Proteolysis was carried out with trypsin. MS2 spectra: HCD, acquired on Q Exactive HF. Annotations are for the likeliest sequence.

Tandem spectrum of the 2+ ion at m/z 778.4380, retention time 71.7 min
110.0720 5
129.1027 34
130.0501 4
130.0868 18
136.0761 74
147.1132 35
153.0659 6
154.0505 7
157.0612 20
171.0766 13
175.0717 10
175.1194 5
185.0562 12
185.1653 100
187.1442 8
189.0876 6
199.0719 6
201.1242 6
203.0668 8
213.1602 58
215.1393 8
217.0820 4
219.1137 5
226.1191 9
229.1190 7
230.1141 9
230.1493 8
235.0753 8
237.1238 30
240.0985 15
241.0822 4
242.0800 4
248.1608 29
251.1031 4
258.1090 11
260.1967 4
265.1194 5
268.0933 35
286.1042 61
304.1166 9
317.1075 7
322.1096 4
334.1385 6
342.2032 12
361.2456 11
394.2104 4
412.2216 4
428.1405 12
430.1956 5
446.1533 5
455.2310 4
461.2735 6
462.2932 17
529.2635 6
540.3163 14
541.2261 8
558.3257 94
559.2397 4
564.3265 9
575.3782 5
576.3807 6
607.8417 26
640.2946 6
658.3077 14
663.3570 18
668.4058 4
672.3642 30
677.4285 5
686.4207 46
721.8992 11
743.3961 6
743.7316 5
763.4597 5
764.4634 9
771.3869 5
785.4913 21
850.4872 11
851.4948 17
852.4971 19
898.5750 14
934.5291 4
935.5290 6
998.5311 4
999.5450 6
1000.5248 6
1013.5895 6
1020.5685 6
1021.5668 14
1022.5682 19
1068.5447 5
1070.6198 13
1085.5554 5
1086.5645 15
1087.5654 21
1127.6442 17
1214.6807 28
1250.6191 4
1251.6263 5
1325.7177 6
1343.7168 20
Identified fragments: y1-H2O 129.1027; y1-NH3 130.0868; y1 147.1132; a2 185.1653; int(ES-CO) 189.0876; int(ES-H2O) 199.0719; int(SL) 201.1242; b2 213.1602; int(ES) 217.0820; int(VE) 229.1190; y2 260.1967; int(SGGD) 317.1075; b3 342.2032; int(PGGSL) 412.2216; y5 461.2735; y6-H2O 540.3163; y6 558.3257; y12^2 564.3265; y13^2 607.8417; b7-H2O 640.2946; b7 658.3077; y14-H2O^2 663.3570; y7-H2O 668.4058; y14^2 672.3642; y7 686.4207; y15^2 721.8992; a8 743.3961; b8 771.3869; y8 785.4913; y9 898.5750; y11 1070.6198; y12 1127.6442; y13 1214.6807; y14-H2O 1325.7177; y14 1343.7168
Possible sequences:
  LVESGGDLVKPGGSLK: 0.99
Modifications: none | Formula: C68H118N18O23 | Explained intensity: 50% | Backbone bonds with an ion: 12 of 15 | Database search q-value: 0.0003 | Measured neutral mass: 1554.861 Da | Order taken from the database: G6-D7, G12-S14